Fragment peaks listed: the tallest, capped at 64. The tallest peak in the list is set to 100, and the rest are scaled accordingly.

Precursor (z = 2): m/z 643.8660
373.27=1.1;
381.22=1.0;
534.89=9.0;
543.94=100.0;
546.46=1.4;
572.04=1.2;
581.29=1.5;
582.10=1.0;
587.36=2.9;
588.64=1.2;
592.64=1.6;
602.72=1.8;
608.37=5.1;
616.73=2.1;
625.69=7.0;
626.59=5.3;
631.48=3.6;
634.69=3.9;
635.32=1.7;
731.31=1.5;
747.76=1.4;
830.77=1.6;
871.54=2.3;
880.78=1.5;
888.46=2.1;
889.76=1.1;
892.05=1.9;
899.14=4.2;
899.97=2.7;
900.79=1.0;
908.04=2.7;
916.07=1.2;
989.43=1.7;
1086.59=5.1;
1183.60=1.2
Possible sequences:
  LSPTGDETIILK, probable, 90%
Modifications: none
Molecular formula: C57H99N13O20
Monoisotopic mass: 1285.7129 Da
Error: +3.5 ppm
Cleavages seen: 3 of 11
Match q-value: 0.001
Precursor neutral mass: 1285.717 Da
Interpreted peaks: 543.94 is y10^2, 534.89 is y10-H2O^2, 1086.59 is y10, 634.69 is parent-H2O^2, 587.36 is y5, 871.54 is y8-NH3, 888.46 is y8

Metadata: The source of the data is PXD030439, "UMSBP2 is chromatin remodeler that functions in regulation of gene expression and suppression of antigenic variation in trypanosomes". Biological source: Trypanosoma brucei. Conditions of this sample: material: cell lysate; treatment: affinity pull-down with TbUMSBP2 bait; extract: high-salt eluate, SDS-PAGE gel band, tryptic digest. Proteolysis: trypsin. How were the spectra acquired? On LTQ Orbitrap, using CID. Low-resolution MS/MS; allow 0.5 m/z on fragment masses.